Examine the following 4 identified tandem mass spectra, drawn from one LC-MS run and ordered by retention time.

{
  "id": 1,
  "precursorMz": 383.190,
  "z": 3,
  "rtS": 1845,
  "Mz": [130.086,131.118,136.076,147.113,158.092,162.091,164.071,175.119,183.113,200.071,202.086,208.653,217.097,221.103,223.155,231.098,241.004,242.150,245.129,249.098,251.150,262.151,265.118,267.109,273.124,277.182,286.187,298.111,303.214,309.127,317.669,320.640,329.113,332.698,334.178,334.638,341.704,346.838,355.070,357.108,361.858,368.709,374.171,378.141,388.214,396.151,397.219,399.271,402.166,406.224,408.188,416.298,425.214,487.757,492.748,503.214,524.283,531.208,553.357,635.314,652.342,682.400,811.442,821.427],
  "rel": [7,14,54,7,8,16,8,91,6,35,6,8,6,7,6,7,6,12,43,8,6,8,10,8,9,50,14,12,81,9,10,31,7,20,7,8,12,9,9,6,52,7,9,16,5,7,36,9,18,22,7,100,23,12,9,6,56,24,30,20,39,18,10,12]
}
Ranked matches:
  (+42.01)-MYEEHLKR (very high, 99%)
Modifications: acetylation on the N-terminus | Measured neutral mass: 1146.548 Da
Fragment annotation:
136.076,Y immonium
158.092,y1-NH3
175.119,y1
208.653,y3²⁺
223.155,internal-HL-CO
249.098,internal-EH-H2O
251.150,internal-HL
267.109,internal-EH
277.182,y4²⁺
286.187,y2-NH3
303.214,y2
309.127,a2
332.698,y5-H2O²⁺
341.704,y5²⁺
378.141,internal-EEH-H2O
396.151,internal-EEH
397.219,y6-H2O²⁺
399.271,y3-NH3
406.224,y6²⁺
416.298,y3
487.757,y7²⁺
553.357,y4
682.400,y5
811.442,y6

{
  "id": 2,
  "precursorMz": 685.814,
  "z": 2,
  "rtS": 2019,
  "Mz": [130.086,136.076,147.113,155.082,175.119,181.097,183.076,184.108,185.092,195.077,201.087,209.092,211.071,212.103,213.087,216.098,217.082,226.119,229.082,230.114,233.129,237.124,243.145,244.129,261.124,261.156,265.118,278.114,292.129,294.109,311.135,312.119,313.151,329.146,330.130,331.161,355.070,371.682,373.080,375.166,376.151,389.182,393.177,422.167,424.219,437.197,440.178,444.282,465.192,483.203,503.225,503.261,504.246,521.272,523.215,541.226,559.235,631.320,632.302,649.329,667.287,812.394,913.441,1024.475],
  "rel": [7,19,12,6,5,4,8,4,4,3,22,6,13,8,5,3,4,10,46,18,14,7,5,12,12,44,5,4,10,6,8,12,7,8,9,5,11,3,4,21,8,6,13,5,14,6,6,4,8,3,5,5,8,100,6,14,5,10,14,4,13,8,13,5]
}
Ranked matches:
  (+42.01)-ADTQTYQPYNK (very high, 99%)
Modifications: acetylation on the N-terminus | Measured neutral mass: 1369.613 Da
Fragment annotation:
130.086,y1-NH3
136.076,Y immonium
147.113,y1
201.087,a2
211.071,b2-H2O
212.103,internal-TQ-H2O
217.082,internal-DT
226.119,internal-QP
229.082,b2
230.114,internal-TQ
233.129,internal-PY-CO
237.124,internal-TY-CO
243.145,y2-H2O
244.129,y2-NH3
261.124,internal-PY
261.156,y2
265.118,internal-TY
278.114,internal-YN
292.129,internal-YQ
312.119,b3-H2O
313.151,internal-TQT-H2O
330.130,b3
331.161,internal-TQT
375.166,internal-PYN
389.182,internal-YQP
393.177,internal-QTY
424.219,y3
440.178,b4-H2O
503.225,internal-QPYN
503.261,y4-H2O
504.246,y4-NH3
521.272,y4
541.226,b5-H2O
559.235,b5
632.302,y5-NH3
649.329,y5
812.394,y6
913.441,y7
1024.475,y8-NH3

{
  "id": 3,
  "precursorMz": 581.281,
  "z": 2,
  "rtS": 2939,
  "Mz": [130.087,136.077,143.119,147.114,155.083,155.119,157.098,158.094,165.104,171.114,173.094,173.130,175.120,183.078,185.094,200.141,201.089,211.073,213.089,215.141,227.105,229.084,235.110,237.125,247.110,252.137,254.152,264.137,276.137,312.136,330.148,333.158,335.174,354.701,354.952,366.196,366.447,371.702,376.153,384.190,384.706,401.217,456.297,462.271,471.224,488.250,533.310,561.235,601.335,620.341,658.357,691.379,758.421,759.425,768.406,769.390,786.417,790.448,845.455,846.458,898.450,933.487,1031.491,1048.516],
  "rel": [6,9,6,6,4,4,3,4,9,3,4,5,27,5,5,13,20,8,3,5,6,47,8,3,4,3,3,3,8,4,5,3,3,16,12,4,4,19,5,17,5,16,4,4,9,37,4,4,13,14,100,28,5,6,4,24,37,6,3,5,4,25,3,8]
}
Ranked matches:
  (+42.01)-ADFQGISPER (very high, 99%)
Modifications: acetylation on the N-terminus | Measured neutral mass: 1160.547 Da
Fragment annotation:
143.119,internal-GI-CO
157.098,internal-SP-CO
158.094,y1-NH3
171.114,internal-GI
175.120,y1
185.094,internal-SP
201.089,a2
211.073,b2-H2O
227.105,internal-PE
229.084,b2
276.137,internal-FQ
333.158,internal-FQG
376.153,b3
384.190,y3-NH3
384.706,y7-H2O²⁺
401.217,y3
471.224,y4-NH3
488.250,y4
561.235,b5
601.335,y5
658.357,y6
768.406,y7-H2O
769.390,y7-NH3
786.417,y7
933.487,y8
1031.491,y9-NH3
1048.516,y9

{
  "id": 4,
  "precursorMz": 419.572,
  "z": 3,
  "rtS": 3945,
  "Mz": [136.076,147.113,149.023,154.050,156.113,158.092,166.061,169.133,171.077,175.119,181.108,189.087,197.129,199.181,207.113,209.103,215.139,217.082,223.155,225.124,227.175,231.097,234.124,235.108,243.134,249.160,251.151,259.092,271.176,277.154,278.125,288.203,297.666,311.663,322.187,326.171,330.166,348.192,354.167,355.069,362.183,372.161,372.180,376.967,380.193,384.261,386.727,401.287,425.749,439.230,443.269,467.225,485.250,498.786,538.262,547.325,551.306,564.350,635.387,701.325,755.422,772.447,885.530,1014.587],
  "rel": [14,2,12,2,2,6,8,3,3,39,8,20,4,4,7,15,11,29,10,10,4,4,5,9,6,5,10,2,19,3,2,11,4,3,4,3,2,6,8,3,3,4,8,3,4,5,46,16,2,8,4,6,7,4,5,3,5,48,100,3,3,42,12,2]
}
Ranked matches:
  (+42.01)-LSELHAYILR (very high, 99%)
Modifications: acetylation on the N-terminus | Measured neutral mass: 1255.694 Da
Fragment annotation:
136.076,Y immonium
158.092,y1-NH3
175.119,y1
181.108,internal-HA-CO
189.087,internal-SE-CO
199.181,internal-IL-CO
207.113,internal-AY-CO
209.103,internal-HA
215.139,a2
217.082,internal-SE
223.155,internal-LH-CO
225.124,b2-H2O
227.175,internal-IL
235.108,internal-AY
243.134,b2
249.160,internal-YI-CO
251.151,internal-LH
271.176,y2-NH3
277.154,internal-YI
288.203,y2
311.663,b5²⁺
322.187,internal-LHA
330.166,internal-SEL
348.192,internal-AYI
354.167,b3-H2O
362.183,internal-ELH-H2O
372.180,b3
380.193,internal-ELH
384.261,y3-NH3
386.727,y6²⁺
401.287,y3
443.269,y7²⁺
467.225,internal-SELH
485.250,internal-LHAY
498.786,y8-H2O²⁺
547.325,y4-NH3
551.306,y9²⁺
564.350,y4
635.387,y5
755.422,y6-NH3
772.447,y6
885.530,y7

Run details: Species of origin: Homo sapiens. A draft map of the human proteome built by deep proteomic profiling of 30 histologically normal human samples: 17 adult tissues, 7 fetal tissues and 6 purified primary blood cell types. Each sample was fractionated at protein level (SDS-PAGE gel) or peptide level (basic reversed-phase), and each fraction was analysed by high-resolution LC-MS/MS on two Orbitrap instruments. The enzyme used for digestion was trypsin. Fragmentation: HCD.